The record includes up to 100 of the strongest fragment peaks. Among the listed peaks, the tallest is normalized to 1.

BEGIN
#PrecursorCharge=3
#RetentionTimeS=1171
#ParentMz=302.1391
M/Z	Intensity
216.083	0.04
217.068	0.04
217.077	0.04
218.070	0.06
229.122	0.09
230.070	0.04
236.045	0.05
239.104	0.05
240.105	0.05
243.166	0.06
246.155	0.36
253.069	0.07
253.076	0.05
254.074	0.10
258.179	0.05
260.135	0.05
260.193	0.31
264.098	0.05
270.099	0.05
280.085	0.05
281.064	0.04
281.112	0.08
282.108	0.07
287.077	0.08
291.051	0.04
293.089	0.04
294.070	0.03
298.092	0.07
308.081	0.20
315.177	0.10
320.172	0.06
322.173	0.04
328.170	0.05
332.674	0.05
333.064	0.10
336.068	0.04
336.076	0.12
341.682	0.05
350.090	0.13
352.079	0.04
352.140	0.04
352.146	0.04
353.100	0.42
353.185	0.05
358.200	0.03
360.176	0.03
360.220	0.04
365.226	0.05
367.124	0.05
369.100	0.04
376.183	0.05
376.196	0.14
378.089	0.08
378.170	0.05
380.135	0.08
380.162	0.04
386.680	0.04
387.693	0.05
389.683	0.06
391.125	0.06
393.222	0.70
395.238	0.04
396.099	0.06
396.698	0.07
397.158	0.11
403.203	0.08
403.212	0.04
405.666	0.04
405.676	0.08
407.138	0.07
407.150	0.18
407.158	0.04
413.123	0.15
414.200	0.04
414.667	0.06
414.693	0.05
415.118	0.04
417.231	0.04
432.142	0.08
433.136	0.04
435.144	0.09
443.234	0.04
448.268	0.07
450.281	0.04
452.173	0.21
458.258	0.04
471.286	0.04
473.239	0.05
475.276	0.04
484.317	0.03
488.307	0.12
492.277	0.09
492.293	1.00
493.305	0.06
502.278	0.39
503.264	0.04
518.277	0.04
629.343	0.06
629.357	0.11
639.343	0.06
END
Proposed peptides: {"DC[Carbamidomethyl]HVFAR": 0.80}
Fragment assignments: 246.155 -> y2, 393.222 -> y3, 492.293 -> y4, 629.357 -> y5, 315.177 -> y5²⁺, 413.123 -> b3, 376.196 -> y3-NH3, 386.680 -> y6-NH3²⁺

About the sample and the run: In terms of species, the sample is from Candidatus Lokiarchaeum ossiferum. Recorded for this sample: material: formaldehyde-crosslinked cell lysate; treatment: anti-Lokiactin antibody pull-down; extract: immunoprecipitation, on-bead digest. The protein sample was treated with trypsin for digestion. Instrument: timsTOF HT.